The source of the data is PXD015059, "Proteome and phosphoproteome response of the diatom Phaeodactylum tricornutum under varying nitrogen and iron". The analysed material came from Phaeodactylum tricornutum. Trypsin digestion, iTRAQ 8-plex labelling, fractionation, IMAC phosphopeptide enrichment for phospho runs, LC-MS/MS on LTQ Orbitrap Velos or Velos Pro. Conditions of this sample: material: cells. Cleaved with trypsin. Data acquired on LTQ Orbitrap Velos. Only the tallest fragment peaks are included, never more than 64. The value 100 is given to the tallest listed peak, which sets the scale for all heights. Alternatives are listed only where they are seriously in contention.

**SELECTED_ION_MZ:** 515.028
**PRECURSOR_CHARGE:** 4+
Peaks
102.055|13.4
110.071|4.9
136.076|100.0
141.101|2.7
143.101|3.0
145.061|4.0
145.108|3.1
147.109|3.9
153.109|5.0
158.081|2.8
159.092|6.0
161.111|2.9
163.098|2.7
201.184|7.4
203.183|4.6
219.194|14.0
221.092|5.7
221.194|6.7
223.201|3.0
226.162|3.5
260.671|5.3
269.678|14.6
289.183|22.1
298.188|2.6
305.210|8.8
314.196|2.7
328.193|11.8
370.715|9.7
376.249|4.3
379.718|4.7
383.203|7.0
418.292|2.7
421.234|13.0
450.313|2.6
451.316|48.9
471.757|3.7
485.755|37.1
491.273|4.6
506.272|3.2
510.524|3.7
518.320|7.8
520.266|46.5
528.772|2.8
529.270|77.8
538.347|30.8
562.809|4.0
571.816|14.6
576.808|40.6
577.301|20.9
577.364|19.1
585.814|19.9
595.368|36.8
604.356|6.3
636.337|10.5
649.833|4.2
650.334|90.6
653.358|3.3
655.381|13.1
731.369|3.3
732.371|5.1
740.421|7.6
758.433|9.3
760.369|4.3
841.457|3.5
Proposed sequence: [+304.2054]-AAAHWESLEYGSK[+304.2054] (confident, 99%)
Mods: an iTRAQ 8-plex tag on the N-terminus and an iTRAQ 8-plex tag on K13 | Molecular formula: C79[13C]14H141N23[15N]2O27 | Share of listed intensity explained: 82% | Bond coverage: 11 of 12 | Protein's organism: Phaeodactylum tricornutum | Neutral mass: 2056.083 Da
Annotation:
451.32 → y_1 +K[+304.2054]
226.16 → y_1++
538.35 → y_2 +S
269.68 → y_2++
595.37 → y_3 +G
298.19 → y_3++
758.43 → y_4 +Y
379.72 → y_4++
376.25 → b_1 +[+304.2054]-A
518.32 → b_3 +AA
655.38 → b_4 +H
328.19 → b_4++
841.46 → b_5 +W
421.23 → b_5++
485.76 → b_6++ +E
529.27 → b_7++ +S
585.81 → b_8++ +L
650.33 → b_9++ +E
760.37 → b_11++ +YG
260.67 → y_2-H2O++
577.36 → y_3-H2O
289.18 → y_3-H2O++
740.42 → y_4-H2O
370.72 → y_4-H2O++
520.27 → b_7-H2O++
576.81 → b_8-H2O++
510.52 → precursor-H2O++++
145.06 → internal GS
221.09 → internal YG
102.06 → E immonium
110.07 → H immonium
136.08 → Y immonium
159.09 → W immonium
305.21 → intact tag